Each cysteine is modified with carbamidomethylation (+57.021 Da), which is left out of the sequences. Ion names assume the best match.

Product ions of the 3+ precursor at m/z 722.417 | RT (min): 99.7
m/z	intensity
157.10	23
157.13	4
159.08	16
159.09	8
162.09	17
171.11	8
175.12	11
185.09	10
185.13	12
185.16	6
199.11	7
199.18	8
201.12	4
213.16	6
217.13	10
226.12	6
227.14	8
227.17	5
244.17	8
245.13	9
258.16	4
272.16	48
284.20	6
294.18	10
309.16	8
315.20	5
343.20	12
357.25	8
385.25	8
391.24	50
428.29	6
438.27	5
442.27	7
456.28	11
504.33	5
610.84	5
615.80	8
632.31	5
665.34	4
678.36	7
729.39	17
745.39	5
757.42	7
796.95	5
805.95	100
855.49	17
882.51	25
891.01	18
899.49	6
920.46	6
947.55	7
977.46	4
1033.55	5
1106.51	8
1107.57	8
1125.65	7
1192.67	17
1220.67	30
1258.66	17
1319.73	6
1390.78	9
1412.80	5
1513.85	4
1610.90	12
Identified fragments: 294.18 y2, 391.24 y3, 882.51 y8, 1125.65 y10, 1412.80 y13, 1513.85 y14, 757.42 y14^2, 1610.90 y15, 805.95 y15^2, 855.49 y16^2, 891.01 y17^2, 947.55 y18^2, 159.08 b2, 272.16 b3, 385.25 b4, 456.28 b5, 796.95 y15-18^2, 438.27 b5-18, 244.17 a3, 357.25 a4, 428.29 a5, 157.10 PS-28 internal, 157.13 IA-28 internal, 171.11 GL internal, 185.09 PS internal, 185.13 IA internal, 199.11 PT internal, 199.18 LI-28 internal, 201.12 SL internal, 217.13 PF-28 internal, 227.17 LI internal, 245.13 PF internal, 284.20 GLI internal
Top hit: TGLIAVPTSSLSRPPPSLPFK, probability 99%
Modifications: none | Molecular formula: C100H165N25O28 | Intensity explained: 64% | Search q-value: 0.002 | Taxon: Bombyx mori | Precursor neutral mass: 2164.229 Da | Termini: one end was not made by the enzyme | Residues whose order the peaks leave open: T1-G2, S9-L11, S12-R13, P14-L18, F20-K21

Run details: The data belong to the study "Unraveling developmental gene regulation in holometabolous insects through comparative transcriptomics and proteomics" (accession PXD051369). The sample material stems from Bombyx mori. Experimental condition: material: whole animal; time: pupa, day 3 post-pupation; stage: pupa. Digestion enzyme: trypsin. The mass spectrometer used was Orbitrap Exploris 480, with HCD as the fragmentation method.